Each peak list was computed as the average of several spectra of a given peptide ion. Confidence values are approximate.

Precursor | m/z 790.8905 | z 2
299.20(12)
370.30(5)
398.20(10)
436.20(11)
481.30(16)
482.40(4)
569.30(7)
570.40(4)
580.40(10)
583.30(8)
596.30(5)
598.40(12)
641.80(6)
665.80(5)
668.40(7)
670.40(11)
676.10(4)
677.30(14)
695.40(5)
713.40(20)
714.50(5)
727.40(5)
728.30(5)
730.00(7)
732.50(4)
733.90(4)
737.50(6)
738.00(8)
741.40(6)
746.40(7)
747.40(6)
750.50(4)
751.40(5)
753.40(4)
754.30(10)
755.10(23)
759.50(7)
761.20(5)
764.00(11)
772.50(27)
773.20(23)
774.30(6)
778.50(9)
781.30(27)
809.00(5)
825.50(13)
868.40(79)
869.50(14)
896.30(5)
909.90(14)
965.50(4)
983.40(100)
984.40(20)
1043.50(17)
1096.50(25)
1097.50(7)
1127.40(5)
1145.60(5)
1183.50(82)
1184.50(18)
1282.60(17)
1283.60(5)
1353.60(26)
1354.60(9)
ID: VQAVSIDPTSFTC[Carbamidomethyl]R
P(correct): 99%
Close rivals: none
Mods: carbamidomethylation on C13 | Calculated monoisotopic mass: 1579.7664 Da | Order not fixed by the main ion series: P8-T9, T12-R14
Ions assigned: 299.20 = b3+, 370.30 = a4+, 398.20 = b4+, 436.20 = y3+, 580.40 = b6-H2O+, 583.30 = y4+, 598.40 = b6+, 641.80 = y11++, 670.40 = y5+, 677.30 = y12++, 695.40 = b7-H2O+, 713.40 = b7+, 714.50 = b7+ isotope, 741.40 = y13++, 753.40 = y6-H2O+, 754.30 = y6-NH3+, 868.40 = y7+, 869.50 = y7+ isotope, 965.50 = y8-H2O+, 983.40 = y8+, 984.40 = y8+ isotope, 1096.50 = y9+, 1097.50 = y9+ isotope, 1145.60 = b11+, 1183.50 = y10+, 1184.50 = y10+ isotope, 1282.60 = y11+, 1283.60 = y11+ isotope, 1353.60 = y12+, 1354.60 = y12+ isotope

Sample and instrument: Sample organism: Schizosaccharomyces pombe. The technique used to fragment the peptides was CID. The fragment scans are low resolution (about ±0.5 m/z).